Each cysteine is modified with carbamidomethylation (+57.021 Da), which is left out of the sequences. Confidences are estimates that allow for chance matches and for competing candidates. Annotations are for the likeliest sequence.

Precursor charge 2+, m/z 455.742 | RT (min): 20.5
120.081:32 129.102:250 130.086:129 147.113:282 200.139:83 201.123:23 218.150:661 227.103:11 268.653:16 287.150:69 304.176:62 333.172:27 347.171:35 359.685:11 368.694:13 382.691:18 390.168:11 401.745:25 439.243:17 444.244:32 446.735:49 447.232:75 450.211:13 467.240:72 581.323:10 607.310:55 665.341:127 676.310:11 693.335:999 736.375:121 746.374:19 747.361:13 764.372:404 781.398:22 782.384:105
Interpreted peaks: [(147.113, "y1"), (218.150, "y2"), (444.244, "y4"), (607.310, "y5"), (304.176, "b2"), (467.240, "b3"), (693.335, "b5"), (347.171, "b5++"), (764.372, "b6"), (382.691, "b6++"), (129.102, "y1-H2O"), (130.086, "y1-NH3"), (200.139, "y2-H2O"), (201.123, "y2-NH3"), (287.150, "b2-NH3"), (450.211, "b3-NH3"), (676.310, "b5-NH3"), (439.243, "a3"), (665.341, "a5"), (736.375, "a6"), (446.735, "prec-H2O++"), (447.232, "prec-NH3++"), (227.103, "internal-PE"), (390.168, "internal-YPE"), (120.081, "Imm-F")]
Shortlist:
1) FRYPEAK - good, 90%
Molecular formula: C43H63N11O11
Calculated monoisotopic mass: 909.4709 Da
Bonds covered: 4 of 6
Measured neutral mass: 909.469 Da
Order not fixed by the main ion series: F1-R2, P4-E5

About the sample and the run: Conditions of this sample: run type: standard. Method used for fragmentation: HCD. Material: synthetic peptides.